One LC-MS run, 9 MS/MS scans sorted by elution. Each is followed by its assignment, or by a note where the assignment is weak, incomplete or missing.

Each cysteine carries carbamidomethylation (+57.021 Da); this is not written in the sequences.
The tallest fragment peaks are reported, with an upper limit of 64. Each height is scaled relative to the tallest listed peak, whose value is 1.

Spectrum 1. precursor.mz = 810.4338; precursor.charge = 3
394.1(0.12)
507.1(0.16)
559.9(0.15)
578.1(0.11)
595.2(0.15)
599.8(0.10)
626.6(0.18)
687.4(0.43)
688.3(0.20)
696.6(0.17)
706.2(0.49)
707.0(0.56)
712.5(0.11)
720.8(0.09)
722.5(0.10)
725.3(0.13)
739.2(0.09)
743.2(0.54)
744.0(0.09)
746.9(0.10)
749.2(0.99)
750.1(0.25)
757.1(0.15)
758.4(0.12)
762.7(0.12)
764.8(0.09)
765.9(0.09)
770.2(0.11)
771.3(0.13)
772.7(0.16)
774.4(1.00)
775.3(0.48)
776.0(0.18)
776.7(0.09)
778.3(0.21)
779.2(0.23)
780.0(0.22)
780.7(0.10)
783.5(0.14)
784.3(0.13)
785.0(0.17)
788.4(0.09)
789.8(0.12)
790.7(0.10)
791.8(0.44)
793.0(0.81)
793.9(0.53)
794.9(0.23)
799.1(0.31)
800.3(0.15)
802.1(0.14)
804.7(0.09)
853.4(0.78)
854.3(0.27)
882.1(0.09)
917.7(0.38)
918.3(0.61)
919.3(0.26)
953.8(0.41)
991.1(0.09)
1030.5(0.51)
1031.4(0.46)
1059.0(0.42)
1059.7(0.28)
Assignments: 626.6 y13^2+; 774.4 y16^2+; 853.4 y18^2+; 918.3 y19^2+; 953.8 y20^2+; 1030.5 y22^2+; 687.4 y22^3+; 1059.0 y23^2+; 749.2 y24^3+; 595.2 b7; 804.7 parent-18^3+
Likeliest peptide: LAQGPGAESAPAQPAAAAAPKPQTTK
Reliability: 0.90

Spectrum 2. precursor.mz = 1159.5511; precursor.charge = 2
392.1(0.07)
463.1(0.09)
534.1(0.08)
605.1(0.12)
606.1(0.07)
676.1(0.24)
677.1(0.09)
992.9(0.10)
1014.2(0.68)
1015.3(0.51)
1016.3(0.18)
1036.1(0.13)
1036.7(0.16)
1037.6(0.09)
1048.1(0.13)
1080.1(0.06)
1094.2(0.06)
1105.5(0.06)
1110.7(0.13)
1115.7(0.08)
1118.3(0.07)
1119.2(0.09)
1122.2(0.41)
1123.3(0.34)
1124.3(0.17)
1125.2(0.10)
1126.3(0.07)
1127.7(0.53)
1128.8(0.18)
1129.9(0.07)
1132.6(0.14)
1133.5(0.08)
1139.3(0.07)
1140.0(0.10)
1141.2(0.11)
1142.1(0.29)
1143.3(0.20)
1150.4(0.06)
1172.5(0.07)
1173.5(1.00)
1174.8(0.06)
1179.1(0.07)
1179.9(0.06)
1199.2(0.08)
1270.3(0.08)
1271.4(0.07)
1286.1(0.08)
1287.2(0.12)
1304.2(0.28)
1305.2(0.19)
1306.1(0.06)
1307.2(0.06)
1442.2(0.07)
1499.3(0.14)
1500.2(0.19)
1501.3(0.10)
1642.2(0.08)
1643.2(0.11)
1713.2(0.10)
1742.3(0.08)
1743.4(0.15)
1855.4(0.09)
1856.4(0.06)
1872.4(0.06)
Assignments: 392.1 y4; 463.1 y5; 534.1 y6; 605.1 y7; 676.1 y8; 1014.2 y11; 1142.1 y12; 1270.3 y13; 1499.3 y16; 992.9 y21^2+; 1036.7 y22^2+; 1048.1 b11; 1304.2 b13; 1642.2 b16; 1855.4 b19; 1286.1 b13-18; 1287.2 b13-17; 1150.4 parent-18^2+; 677.1 y8 M+1; 1015.3 y11 M+1; 1143.3 y12 M+1; 1271.4 y13 M+1; 1305.2 b13 M+1; 1856.4 b19 M+1
Likeliest peptide: M(+15.99)VSIEGGEGGDQQPQIAAAATSGK
Reliability: 0.90

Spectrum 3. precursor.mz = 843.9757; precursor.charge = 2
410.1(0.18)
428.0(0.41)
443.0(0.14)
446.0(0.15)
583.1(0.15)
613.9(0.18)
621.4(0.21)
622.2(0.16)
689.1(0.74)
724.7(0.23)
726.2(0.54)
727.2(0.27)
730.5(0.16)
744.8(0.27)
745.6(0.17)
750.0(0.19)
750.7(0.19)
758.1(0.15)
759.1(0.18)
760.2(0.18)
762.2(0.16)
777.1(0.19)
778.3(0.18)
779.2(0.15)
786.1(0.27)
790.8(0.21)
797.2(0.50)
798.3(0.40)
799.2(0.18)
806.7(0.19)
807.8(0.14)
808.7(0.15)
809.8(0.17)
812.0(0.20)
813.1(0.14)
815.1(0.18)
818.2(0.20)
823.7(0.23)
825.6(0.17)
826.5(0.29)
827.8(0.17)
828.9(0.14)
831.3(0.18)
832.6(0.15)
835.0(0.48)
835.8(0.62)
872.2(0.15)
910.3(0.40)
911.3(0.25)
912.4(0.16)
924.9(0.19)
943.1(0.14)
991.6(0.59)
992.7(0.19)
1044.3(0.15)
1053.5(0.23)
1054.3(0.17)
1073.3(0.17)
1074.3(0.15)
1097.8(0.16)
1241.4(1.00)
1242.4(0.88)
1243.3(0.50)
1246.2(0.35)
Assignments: 726.2 y6; 797.2 y7; 910.3 y8; 1073.3 y9; 1241.4 y11; 621.4 y11^2+; 446.0 b5; 777.1 b8; 428.0 b5-18; 759.1 b8-18; 872.2 b9-18; 835.0 parent-18^2+; 835.8 parent-17^2+; 727.2 y6 M+1; 911.3 y8 M+1; 1242.4 y11 M+1
Likeliest peptide: STVGTPAYIAPEVLLR
Reliability: 0.90

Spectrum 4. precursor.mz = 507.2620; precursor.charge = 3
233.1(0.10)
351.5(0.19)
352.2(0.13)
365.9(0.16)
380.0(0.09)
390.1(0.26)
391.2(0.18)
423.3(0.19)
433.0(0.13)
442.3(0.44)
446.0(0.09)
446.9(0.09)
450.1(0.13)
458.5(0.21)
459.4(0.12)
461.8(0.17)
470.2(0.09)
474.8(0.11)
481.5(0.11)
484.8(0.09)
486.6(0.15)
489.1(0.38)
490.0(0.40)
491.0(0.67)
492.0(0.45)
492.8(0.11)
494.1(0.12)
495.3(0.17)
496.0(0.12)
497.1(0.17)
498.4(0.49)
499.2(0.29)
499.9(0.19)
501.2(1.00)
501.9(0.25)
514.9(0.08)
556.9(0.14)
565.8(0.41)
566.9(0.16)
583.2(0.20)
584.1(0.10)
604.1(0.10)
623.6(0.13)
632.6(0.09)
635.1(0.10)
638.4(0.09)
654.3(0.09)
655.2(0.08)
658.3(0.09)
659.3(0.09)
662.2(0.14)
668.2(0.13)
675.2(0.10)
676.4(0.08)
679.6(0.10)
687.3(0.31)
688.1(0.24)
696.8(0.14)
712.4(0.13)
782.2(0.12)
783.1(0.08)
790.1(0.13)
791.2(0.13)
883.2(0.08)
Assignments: 390.1 y3; 491.0 y4; 604.1 y5; 675.2 y6; 635.1 y11^2+; 583.2 b5; 365.9 b6^2+; 423.3 b7^2+; 565.8 b10^2+; 687.3 b12^2+; 233.1 b2-18; 494.1 b4-18; 501.2 parent-18^3+
Likeliest peptide: IHFNAFDALTGWK
Reliability: 0.99

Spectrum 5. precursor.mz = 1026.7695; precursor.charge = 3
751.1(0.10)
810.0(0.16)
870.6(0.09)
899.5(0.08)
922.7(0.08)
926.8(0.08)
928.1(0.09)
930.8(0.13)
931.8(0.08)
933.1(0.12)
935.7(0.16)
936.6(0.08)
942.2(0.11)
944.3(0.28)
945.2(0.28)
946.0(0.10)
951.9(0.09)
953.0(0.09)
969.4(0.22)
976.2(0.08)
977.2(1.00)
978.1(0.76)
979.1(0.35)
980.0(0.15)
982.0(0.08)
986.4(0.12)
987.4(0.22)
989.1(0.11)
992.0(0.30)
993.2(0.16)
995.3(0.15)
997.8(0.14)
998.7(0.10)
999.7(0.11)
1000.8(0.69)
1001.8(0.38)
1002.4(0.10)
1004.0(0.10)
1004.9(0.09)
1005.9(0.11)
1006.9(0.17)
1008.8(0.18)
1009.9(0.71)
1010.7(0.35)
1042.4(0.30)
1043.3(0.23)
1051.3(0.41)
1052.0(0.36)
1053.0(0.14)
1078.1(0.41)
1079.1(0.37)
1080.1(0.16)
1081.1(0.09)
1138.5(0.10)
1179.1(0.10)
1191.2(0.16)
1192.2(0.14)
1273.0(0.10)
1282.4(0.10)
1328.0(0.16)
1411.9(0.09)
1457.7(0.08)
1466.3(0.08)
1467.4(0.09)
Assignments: 751.1 y6; 977.2 y8; 1078.1 y9; 1273.0 y21^2+; 1282.4 b10; 870.6 b14^2+; 944.3 b15^2+; 1000.8 b16^2+; 1051.3 b17^2+; 1042.4 b17-18^2+; 1191.2 y10 or y20^2+; 978.1 y8 M+1
Likeliest peptide: M(+15.99)SLWYEHMGMLDDDFLTPESEECVK
Reliability: 0.65
Alternatives: MSLWYEHM(+15.99)GMLDDDFLTPESEECVK (0.15); MSLWYEHMGM(+15.99)LDDDFLTPESEECVK (0.05)
The site of the modification is ambiguous.

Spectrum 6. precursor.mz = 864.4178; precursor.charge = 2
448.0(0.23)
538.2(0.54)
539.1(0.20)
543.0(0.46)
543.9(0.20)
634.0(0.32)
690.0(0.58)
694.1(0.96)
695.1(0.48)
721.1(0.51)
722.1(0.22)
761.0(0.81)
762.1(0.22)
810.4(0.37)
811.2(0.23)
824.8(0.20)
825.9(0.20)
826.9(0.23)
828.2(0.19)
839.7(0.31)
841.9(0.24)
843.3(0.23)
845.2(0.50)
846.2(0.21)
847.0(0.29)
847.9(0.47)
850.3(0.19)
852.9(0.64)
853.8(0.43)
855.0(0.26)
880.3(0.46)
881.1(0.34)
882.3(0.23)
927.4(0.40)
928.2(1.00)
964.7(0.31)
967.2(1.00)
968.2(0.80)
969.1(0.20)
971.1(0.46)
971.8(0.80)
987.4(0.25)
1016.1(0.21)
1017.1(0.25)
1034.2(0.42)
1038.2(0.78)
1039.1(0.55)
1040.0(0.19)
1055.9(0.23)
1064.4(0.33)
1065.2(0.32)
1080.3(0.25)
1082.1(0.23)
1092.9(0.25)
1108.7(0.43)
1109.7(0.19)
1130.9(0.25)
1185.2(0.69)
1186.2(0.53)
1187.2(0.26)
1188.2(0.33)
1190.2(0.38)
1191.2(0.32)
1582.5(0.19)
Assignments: 538.2 y4; 694.1 y6; 880.3 y7; 967.2 y8; 1038.2 y9; 1185.2 y10; 543.0 b5; 690.0 b6; 761.0 b7; 847.9 b8; 1034.2 b9; 1190.2 b11; 1016.1 b9-18; 1017.1 b9-17; 855.0 parent-18^2+; 539.1 y4 M+1; 543.9 b5 M+1; 695.1 y6 M+1; 762.1 b7 M+1; 881.1 y7 M+1; 1039.1 y9 M+1; 1186.2 y10 M+1; 1191.2 b11 M+1
Likeliest peptide: DDAQLFASWGVDYLK
Reliability: 0.90

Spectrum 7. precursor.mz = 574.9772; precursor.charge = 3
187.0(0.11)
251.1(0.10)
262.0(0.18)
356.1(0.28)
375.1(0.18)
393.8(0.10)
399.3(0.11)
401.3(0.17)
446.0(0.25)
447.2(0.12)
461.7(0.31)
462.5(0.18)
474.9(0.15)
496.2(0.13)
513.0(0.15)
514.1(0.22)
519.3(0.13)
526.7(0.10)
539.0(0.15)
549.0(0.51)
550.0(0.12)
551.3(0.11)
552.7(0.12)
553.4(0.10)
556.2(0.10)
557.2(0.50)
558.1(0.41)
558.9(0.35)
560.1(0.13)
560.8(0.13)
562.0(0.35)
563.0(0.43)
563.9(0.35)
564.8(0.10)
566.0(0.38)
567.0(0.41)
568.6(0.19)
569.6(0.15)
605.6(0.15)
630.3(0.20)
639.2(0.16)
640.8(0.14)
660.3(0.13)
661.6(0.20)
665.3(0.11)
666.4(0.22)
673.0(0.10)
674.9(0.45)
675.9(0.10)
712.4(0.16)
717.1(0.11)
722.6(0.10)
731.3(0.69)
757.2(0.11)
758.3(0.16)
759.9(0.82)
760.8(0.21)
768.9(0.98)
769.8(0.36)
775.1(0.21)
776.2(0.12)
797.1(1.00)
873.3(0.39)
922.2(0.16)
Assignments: 262.0 y2; 375.1 y3; 446.0 y4; 660.3 y6; 775.1 y7; 922.2 y8; 461.7 y8^2+; 661.6 y12^2+; 712.4 y13^2+; 768.9 y14^2+; 187.0 b2; 514.1 b5; 639.2 b12^2+; 674.9 b13^2+; 731.3 b14^2+; 776.2 y7 M+1
Likeliest peptide: SVLTIASEFDTLALDK
Reliability: 0.99

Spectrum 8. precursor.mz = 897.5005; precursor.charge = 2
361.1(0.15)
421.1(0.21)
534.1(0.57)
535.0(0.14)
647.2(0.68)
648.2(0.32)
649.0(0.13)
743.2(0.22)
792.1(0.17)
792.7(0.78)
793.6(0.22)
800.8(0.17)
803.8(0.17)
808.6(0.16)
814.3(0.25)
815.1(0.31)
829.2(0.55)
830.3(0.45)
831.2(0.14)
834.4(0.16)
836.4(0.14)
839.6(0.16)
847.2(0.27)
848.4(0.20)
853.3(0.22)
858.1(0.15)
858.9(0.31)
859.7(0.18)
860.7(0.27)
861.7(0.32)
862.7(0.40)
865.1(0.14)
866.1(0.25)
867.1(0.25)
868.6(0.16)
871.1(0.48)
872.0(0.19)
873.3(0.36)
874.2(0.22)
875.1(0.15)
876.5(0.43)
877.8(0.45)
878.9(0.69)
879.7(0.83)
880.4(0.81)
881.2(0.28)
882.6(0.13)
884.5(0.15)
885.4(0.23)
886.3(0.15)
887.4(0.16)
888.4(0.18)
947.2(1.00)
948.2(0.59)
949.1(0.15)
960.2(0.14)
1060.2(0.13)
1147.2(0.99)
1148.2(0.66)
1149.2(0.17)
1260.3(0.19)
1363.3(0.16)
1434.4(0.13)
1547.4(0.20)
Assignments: 361.1 y3; 947.2 y9; 1060.2 y10; 1147.2 y11; 1260.3 y12; 792.7 y15^2+; 421.1 b4; 534.1 b5; 647.2 b6; 847.2 b8; 743.2 y7-18; 888.4 parent-18^2+; 535.0 b5 M+1; 648.2 b6 M+1; 948.2 y9 M+1; 1148.2 y11 M+1
Likeliest peptide: (-17.03)-QVPLLLSIGEEEAALTK
Reliability: 0.90

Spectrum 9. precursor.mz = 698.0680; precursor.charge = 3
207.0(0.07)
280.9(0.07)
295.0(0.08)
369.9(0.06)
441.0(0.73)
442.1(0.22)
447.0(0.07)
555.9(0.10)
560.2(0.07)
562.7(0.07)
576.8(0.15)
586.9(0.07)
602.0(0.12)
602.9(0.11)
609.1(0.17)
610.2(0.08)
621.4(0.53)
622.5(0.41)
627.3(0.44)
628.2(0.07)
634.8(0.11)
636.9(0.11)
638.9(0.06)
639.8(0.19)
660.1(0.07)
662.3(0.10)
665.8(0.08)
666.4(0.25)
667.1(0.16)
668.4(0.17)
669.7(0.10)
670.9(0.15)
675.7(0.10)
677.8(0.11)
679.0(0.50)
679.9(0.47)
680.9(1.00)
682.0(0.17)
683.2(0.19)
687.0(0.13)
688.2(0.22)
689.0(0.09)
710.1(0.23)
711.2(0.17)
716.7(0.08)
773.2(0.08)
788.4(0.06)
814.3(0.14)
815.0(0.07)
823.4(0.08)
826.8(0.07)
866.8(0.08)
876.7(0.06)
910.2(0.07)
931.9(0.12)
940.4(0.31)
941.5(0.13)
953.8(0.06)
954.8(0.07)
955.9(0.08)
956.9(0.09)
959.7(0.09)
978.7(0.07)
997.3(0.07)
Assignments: 609.1 y5; 710.1 y6; 823.4 y7; 910.2 y8; 997.3 y9; 555.9 y10^2+; 639.8 y12^2+; 940.4 y17^2+; 441.0 b4; 814.3 b7; 959.7 b18^2+; 560.2 a5; 442.1 b4 M+1; 610.2 y5 M+1
Likeliest peptide: VLPMFLLPALSSLTYSAIR
Reliability: 0.99

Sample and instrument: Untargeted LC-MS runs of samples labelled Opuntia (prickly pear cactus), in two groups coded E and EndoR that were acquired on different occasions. The peptides result from digestion with trypsin. The fragments were produced by CID. Fragment tolerance: 0.5 m/z.